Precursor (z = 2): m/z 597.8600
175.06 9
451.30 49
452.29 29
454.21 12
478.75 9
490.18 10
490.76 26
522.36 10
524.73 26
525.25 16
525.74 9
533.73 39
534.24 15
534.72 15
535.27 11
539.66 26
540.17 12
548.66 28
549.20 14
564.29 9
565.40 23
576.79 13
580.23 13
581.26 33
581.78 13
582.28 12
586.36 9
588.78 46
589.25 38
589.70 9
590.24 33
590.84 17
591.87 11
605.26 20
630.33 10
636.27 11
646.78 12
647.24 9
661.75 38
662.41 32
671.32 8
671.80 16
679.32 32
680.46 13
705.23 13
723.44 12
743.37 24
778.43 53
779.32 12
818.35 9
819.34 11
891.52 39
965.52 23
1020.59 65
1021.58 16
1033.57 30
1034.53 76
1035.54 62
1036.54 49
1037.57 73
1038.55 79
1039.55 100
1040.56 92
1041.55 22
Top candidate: [TMTpro]-FLNVIER
Probability: 98%
PTMs: a TMTpro tag on the N-terminus
Calculated mass: 1193.7093 Da
Error: -3.2 ppm
Share of listed intensity explained: 23%
Cleavages seen: 6 of 6
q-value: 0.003
Taxon: Homo sapiens
Neutral mass: 1193.705 Da
Residues whose order the peaks leave open: none
Peaks accounted for:
y1 175.06
y5 630.33
y6 743.37
b1 452.29
b2 565.40
b3 679.32
b4 778.43
b5 891.52
b6 1020.59
b3-NH3 662.41
precursor-H2O++ 588.78
b3 isotope 680.46
b4 isotope 779.32
b6 isotope 1021.58

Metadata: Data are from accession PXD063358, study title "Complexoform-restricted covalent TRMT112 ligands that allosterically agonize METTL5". The biological material was derived from Homo sapiens. Sample conditions: strain: Ramos; material: cells; extract: streptavidin enrichment of probe-labelled proteins (protein-directed ABPP); method: TMT multiplex, MS3, Orbitrap; multiplexed conditions: DMSO or competitors FWG-1A, FWG-1B, FWG-2A, FWG-2B (50 µM, 3 h) followed by alkyne probes FWG-3A, FWG-3B, FWG-4A, FWG-4B (10 µM, 1 h); fraction: 09. Proteolytic enzyme: trypsin. Fragmented using CID. Fragment masses are of low resolution, good to about 0.5 m/z.